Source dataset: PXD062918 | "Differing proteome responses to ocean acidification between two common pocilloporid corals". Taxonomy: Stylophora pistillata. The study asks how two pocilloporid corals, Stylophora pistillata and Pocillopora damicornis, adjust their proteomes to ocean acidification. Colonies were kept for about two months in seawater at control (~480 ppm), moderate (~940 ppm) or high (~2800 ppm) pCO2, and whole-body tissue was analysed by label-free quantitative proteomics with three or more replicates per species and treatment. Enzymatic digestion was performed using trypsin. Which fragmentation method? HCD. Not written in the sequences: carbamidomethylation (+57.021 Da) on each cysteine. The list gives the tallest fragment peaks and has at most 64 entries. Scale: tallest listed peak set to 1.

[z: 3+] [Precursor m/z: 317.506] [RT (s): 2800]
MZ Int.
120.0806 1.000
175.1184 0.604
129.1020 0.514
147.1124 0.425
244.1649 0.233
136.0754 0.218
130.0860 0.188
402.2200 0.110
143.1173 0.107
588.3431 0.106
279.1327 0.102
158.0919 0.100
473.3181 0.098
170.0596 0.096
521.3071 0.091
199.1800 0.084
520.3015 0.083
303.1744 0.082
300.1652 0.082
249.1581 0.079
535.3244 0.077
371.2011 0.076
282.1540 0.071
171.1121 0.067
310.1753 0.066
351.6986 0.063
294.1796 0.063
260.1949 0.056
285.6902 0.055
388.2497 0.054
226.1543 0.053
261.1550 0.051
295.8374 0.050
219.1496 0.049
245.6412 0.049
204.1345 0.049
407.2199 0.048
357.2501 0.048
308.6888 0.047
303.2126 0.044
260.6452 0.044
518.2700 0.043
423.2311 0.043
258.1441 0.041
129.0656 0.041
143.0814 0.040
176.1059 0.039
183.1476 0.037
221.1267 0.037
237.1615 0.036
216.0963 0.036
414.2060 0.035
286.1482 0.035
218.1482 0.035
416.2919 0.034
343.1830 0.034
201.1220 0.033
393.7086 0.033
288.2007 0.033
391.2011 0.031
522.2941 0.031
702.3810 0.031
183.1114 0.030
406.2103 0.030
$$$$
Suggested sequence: FTNDGLKR
Estimated probability: 99%
Theoretical neutral mass: 949.4981 Da; Explained intensity: 36%; Organism: Stylophora pistillata; Order not fixed by the main ion series: none
Ions assigned:
m/z 175.1184: y1
m/z 303.2126: y2
m/z 416.2919: y3
m/z 473.3181: y4
m/z 237.1615: y4^2+
m/z 588.3431: y5
m/z 702.3810: y6
m/z 351.6986: y6^2+
m/z 402.2200: y7^2+
m/z 158.0919: y1-NH3
m/z 343.1830: y6-NH3^2+
m/z 393.7086: y7-NH3^2+
m/z 221.1267: a2
m/z 120.0806: F immonium